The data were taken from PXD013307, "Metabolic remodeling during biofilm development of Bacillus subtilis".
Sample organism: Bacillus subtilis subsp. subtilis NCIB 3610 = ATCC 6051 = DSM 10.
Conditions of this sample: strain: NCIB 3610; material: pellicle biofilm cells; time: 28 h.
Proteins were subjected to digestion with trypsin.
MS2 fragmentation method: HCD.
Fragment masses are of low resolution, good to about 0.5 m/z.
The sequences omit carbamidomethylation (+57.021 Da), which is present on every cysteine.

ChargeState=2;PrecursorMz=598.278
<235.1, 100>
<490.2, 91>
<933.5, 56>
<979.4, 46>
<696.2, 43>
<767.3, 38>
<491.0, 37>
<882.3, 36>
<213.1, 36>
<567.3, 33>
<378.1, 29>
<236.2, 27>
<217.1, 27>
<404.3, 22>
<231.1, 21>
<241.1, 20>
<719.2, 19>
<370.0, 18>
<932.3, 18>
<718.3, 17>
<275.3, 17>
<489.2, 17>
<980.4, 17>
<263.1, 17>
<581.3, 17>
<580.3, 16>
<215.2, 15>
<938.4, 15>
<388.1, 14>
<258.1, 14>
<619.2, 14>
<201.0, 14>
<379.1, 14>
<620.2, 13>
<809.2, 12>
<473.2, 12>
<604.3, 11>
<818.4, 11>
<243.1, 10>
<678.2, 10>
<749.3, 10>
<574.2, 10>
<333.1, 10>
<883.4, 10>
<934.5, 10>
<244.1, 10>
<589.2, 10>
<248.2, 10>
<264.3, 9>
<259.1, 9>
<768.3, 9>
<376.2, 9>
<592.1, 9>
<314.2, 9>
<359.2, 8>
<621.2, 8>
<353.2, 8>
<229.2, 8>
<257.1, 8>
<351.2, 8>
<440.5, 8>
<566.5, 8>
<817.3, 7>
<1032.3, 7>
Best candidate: SEPDYDTLQK
Posterior probability: 99%
Runners-up: none
Mods: none | Formula: C51H78N12O21 | Calculated monoisotopic mass: 1194.5404 Da | Intensity explained: 31% | Backbone bonds with an ion: 6 of 9 | Source protein: HTH-type transcriptional regulator Xre (xre, P23789) | Neutral mass: 1194.541 Da | Order taken from the database: S1-E2, L8-K10
Ion assignments: 217.1: b2 | 257.1: y2-H2O | 314.2: b3 | 388.1: y3 | 489.2: y4 | 490.2: y8²⁺ | 574.2: b5-H2O | 589.2: precursor-H2O²⁺ | 592.1: b5 | 604.3: y5 | 749.3: y6-H2O | 767.3: y6 | 768.3: y6 M+1 | 882.3: y7 | 883.4: y7 M+1 | 979.4: y8 | 980.4: y8 M+1 | 1032.3: b9-NH3